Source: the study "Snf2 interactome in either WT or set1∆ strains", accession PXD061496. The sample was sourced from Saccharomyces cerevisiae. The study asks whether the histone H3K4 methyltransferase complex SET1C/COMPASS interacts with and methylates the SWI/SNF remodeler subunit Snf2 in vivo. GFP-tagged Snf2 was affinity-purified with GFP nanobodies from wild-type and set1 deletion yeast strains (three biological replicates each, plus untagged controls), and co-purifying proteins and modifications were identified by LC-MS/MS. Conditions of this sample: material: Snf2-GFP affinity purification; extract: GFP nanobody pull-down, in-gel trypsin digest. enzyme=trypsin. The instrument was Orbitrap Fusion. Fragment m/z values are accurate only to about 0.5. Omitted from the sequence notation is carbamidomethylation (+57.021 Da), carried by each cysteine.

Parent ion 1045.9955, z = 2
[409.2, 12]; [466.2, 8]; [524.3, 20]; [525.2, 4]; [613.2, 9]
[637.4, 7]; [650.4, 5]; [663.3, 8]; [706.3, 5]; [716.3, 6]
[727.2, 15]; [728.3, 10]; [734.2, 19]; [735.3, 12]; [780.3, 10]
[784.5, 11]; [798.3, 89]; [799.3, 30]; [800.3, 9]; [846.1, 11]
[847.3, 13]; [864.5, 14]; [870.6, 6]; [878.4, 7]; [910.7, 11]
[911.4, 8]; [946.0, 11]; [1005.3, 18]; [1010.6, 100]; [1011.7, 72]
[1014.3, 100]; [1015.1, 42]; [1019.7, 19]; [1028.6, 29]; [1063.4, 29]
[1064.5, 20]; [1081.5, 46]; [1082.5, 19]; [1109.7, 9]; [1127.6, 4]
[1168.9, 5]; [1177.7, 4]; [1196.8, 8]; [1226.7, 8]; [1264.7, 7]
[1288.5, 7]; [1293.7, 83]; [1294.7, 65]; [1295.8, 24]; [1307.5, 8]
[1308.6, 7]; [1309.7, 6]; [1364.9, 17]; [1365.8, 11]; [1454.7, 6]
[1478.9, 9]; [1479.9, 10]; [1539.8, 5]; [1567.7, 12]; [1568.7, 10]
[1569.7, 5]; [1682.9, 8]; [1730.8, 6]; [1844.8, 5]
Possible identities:
  (fo)-NEHGM(ox)NAPSVPEFIYLTK | 85%
Modified residues: formylation on the N-terminus and oxidation on M5
Molecular formula: C93H139N23O30S
Calculated monoisotopic mass: 2089.9779 Da
Precursor mass error: -0.7 ppm
Intensity explained: 63%
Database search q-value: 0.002
From protein: Transcription regulatory protein SNF2 (SNF2, P22082)
Position in protein: 25-42
Taxon: Saccharomyces cerevisiae
Measured neutral mass: 2089.976 Da
Interpreted peaks: 409.2 b3; 466.2 b4; 524.3 y4; 525.2 y4+i; 613.2 b5; 637.4 y5; 727.2 b6; 780.3 b7-18; 784.5 y6; 798.3 b7; 799.3 b7+i; 878.4 b8-17; 910.7 y16^2; 1010.6 y8; 1011.7 y8+i; 1063.4 b10-18; 1081.5 b10; 1082.5 b10+i; 1109.7 y9; 1196.8 y10; 1293.7 y11; 1294.7 y11+i; 1307.5 b12; 1308.6 b12+i; 1364.9 y12; 1365.8 y12+i; 1454.7 b13; 1478.9 y13; 1539.8 a14; 1567.7 b14; 1568.7 b14+i; 1682.9 y15; 1730.8 b15